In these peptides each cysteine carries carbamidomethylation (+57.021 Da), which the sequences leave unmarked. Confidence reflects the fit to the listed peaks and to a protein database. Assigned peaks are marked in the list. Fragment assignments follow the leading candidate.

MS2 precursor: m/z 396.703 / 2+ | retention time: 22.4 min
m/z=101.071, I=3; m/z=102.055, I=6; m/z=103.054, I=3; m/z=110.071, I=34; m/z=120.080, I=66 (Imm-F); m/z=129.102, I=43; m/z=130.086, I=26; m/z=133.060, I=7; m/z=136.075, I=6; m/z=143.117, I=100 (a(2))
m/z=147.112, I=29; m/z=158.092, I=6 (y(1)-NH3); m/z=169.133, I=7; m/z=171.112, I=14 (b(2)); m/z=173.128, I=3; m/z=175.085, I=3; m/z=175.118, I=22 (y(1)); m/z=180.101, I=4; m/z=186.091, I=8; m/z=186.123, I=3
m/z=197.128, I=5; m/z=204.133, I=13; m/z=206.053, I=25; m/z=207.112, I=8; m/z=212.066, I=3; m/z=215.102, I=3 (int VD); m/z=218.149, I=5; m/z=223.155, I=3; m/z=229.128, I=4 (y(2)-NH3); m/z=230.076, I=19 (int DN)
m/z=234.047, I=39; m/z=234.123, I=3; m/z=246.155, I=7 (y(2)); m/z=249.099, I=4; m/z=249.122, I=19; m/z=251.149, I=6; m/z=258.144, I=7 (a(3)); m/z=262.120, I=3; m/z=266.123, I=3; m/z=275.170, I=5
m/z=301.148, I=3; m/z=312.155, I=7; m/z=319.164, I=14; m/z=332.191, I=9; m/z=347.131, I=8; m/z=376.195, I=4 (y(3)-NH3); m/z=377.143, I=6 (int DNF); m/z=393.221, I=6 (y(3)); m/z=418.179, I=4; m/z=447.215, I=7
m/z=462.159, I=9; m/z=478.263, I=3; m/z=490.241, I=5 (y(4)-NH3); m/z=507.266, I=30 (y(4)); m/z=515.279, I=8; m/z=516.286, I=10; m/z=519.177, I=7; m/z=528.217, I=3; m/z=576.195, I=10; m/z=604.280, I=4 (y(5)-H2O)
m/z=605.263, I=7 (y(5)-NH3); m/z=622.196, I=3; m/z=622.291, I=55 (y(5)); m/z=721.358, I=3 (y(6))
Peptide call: AVDNFAR
Match probability: 0.99
Mods: none | Cleavages seen: 6 of 6 | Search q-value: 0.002 | From protein: Isocitrate lyase (DASC09_003340, A0AAV5QE71) | Neutral mass: 791.391 Da | Residues whose order the peaks leave open: none

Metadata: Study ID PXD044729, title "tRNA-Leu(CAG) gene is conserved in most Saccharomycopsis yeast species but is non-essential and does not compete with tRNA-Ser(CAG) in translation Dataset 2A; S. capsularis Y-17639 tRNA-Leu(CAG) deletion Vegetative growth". Taxon: Saccharomycopsis capsularis. Experimental condition: strain: NRRL Y-17639; genotype: tRNA-Leu(CAG) deletion; material: cells; medium: YPD agar; time: 3 days vegetative growth. Proteins were digested with trypsin. Spectra from Q Exactive, fragmentation method HCD.